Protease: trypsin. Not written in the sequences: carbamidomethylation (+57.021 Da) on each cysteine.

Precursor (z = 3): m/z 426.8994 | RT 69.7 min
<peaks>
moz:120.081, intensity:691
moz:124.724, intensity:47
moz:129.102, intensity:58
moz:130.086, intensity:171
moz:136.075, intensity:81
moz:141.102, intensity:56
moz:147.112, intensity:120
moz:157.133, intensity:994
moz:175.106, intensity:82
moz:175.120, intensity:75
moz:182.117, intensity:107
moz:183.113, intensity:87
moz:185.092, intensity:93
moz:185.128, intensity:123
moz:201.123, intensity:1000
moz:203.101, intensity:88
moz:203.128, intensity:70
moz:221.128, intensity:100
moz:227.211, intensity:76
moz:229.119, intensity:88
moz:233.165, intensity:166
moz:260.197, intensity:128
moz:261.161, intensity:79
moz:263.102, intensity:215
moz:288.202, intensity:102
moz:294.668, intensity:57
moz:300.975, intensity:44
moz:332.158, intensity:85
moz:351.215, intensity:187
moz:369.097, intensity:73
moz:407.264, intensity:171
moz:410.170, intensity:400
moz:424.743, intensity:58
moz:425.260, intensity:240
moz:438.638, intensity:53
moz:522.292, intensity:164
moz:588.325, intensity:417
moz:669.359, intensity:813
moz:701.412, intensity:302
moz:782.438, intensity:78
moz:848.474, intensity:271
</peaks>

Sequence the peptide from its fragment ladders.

Precursor m/z 426.8994, charge 3+, neutral mass 1277.676 Da.

The y ladder begins at 19.018 (water plus a proton) and is read from the C-terminus:
y1 175.120: +156.102 = R
y2 288.202: +113.082 = L/I
y3 425.260: +137.058 = H
y4 588.325: +163.065 = Y
y5 701.412: +113.087 = L/I
y6 848.474: +147.062 = F
From the end of the y ladder to the whole peptide (MH+): 430.21 = a gap, left open

What the steps support is [gap 430.21]FLYHLR; they leave the rest open. Each L may be isoleucine.

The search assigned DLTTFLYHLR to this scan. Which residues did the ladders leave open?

DLTT accounts for the 430.21 gap (calc. 430.206).
The peptide's calculated mass is 1277.677 Da.

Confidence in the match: confident
Peak labels:
mz,ion
120.081,F immonium
136.075,Y immonium
175.120,y(1)
185.092,internal TT-H2O
201.123,a(2)
203.101,internal TT
229.119,b(2)
233.165,internal FL-CO
261.161,internal FL
288.202,y(2)
294.668,y(4)++
351.215,y(5)++
424.743,y(6)++
425.260,y(3)
588.325,y(4)
701.412,y(5)
848.474,y(6)